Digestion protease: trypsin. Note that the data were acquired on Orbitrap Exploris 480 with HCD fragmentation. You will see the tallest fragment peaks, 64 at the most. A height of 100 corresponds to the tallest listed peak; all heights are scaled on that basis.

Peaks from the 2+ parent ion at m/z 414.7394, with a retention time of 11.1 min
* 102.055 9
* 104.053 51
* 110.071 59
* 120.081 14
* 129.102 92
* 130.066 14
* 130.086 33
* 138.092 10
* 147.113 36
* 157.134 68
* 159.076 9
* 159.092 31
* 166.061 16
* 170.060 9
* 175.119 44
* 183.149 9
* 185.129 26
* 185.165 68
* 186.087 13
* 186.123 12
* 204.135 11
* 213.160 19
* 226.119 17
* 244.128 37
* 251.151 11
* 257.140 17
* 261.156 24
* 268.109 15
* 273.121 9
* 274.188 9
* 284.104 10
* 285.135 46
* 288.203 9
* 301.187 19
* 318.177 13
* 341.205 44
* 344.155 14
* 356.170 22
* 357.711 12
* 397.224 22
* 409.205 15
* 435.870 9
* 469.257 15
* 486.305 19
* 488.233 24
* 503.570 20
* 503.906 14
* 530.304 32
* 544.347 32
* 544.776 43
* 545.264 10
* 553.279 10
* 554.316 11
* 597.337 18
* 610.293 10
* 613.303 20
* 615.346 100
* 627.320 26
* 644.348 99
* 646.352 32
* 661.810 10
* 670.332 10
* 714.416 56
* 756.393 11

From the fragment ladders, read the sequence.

The precursor at m/z 414.7394, charge 2+, has a neutral mass of 827.464 Da.

Take water plus a proton (19.018) as the start and read the y series from the C-terminus:
y1 147.113: +128.095 = K
y2 261.156: +114.043 = N
y? 544.347: +283.191 = a gap, not read here
Subtracting the last y ion from MH+: 284.12 = perhaps F + H (order unknown)

The b ladder begins at 1.007 (a proton) and is read from the N-terminus:
b2 285.135: +284.128 = perhaps F + H (order unknown)
b3 356.170: +71.035 = A
b4 469.257: +113.087 = L/I
Final b -> MH+ less water: 341.20 = a gap, not read here

Given the precursor mass, the b ion at 469.257 and the y ion at 261.156 break bonds that are 99.07 apart: V

Partial sequence: [284.128 Da]ALVNK. Read L as L or I.

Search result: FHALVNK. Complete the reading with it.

The gap of 284.128 is FH, calculated 284.127.
The peptide's calculated mass is 827.465 Da.

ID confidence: high
Ion assignments:
- immonium H, 110.071
- immonium F, 120.081
- y1-H2O, 129.102
- y1-NH3, 130.086
- y1, 147.113
- y2-NH3, 244.128
- a2, 257.140
- y2, 261.156
- b2, 285.135
- y6 2+, 341.205
- b3, 356.170
- b4, 469.257
- y5, 544.347